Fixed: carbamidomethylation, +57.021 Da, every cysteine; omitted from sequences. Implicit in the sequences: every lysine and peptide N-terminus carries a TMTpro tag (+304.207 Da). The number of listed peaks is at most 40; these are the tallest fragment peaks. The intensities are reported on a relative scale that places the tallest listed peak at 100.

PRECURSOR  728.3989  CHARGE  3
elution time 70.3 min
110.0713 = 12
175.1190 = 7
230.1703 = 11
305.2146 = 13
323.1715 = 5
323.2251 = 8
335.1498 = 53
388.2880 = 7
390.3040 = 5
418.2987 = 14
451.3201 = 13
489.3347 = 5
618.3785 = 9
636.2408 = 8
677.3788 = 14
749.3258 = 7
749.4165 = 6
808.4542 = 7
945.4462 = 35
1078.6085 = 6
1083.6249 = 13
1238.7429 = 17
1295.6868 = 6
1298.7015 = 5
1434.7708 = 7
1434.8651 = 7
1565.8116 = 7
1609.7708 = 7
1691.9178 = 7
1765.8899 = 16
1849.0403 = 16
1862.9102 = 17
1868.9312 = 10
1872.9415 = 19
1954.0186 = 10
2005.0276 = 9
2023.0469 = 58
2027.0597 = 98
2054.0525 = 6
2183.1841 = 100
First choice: IAEMGKPVLGEN(deam)CR (very strong)
Theoretical neutral mass: 2182.1735 Da | Explained intensity: 49% | Bonds covered: 9 of 13 | Protein match: Sodium/calcium exchanger 2 (Slc8a2, P48768) | Protein's organism: Rattus norvegicus | Neutral mass: 2182.175 Da | Residues the ladder does not order: G5-K6, P7-V8, G10-N12
Fragment ions:
110.0713 = 12 "none"
175.1190 = 7 "y1"
230.1703 = 11 "none"
305.2146 = 13 "intact tag"
323.1715 = 5 "none"
323.2251 = 8 "none"
335.1498 = 53 "y2"
388.2880 = 7 "none"
390.3040 = 5 "a1"
418.2987 = 14 "b1"
451.3201 = 13 "none"
489.3347 = 5 "b2"
618.3785 = 9 "b3"
636.2408 = 8 "y5"
677.3788 = 14 "none"
749.3258 = 7 "y6"
749.4165 = 6 "b4"
808.4542 = 7 "none"
945.4462 = 35 "y8"
1078.6085 = 6 "none"
1083.6249 = 13 "none"
1238.7429 = 17 "b6"
1295.6868 = 6 "none"
1298.7015 = 5 "none"
1434.7708 = 7 "y10"
1434.8651 = 7 "b8"
1565.8116 = 7 "y11"
1609.7708 = 7 "none"
1691.9178 = 7 "none"
1765.8899 = 16 "y13"
1849.0403 = 16 "b12"
1862.9102 = 17 "none"
1868.9312 = 10 "none"
1872.9415 = 19 "none"
1954.0186 = 10 "none"
2005.0276 = 9 "none"
2023.0469 = 58 "none"
2027.0597 = 98 "none"
2054.0525 = 6 "none"
2183.1841 = 100 "p"

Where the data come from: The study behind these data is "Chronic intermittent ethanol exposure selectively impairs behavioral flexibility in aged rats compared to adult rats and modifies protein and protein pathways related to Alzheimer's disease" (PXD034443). The specimen is from Rattus norvegicus. Recorded for this sample: material: hippocampus; time: young adult (8 weeks old at start); tmt mix: ethanol gavage and water gavage rats; fraction: 5. Proteins were digested with trypsin. These spectra were measured on Q Exactive HF.